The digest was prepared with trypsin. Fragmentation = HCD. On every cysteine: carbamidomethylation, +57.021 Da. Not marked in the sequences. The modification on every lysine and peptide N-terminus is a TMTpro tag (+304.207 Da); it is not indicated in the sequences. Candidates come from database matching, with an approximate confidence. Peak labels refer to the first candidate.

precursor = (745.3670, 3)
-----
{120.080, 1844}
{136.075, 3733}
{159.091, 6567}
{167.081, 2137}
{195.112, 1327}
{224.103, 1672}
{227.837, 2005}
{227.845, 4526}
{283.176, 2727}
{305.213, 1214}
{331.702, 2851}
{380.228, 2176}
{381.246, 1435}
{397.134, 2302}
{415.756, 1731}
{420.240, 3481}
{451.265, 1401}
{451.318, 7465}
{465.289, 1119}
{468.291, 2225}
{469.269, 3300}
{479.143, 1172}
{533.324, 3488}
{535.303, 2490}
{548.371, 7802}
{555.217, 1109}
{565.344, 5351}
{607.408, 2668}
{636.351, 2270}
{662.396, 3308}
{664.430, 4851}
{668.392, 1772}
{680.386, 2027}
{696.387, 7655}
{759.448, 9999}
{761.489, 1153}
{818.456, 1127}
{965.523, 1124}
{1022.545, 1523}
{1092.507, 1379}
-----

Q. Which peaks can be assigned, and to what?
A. 136.075: immonium Y, 159.091: immonium W, 195.112: int PP, 283.176: y5++, 305.213: whole tag, 331.702: y6++, 380.228: y7++, 420.240: b1+, 451.265: y4-NH3+, 468.291: y4+, 533.324: b2+, 565.344: y5+, 662.396: y6+, 668.392: a3+, 696.387: b3+, 759.448: y7+, 1092.507: b7-H3PO4+

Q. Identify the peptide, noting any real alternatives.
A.
#1 DLYPDS[Phospho]DWVPPPPPVR: high, 99%

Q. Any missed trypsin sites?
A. Missed sites: 0.

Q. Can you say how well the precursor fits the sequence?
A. Theoretical m/z 745.3667; mass error +0.5 ppm.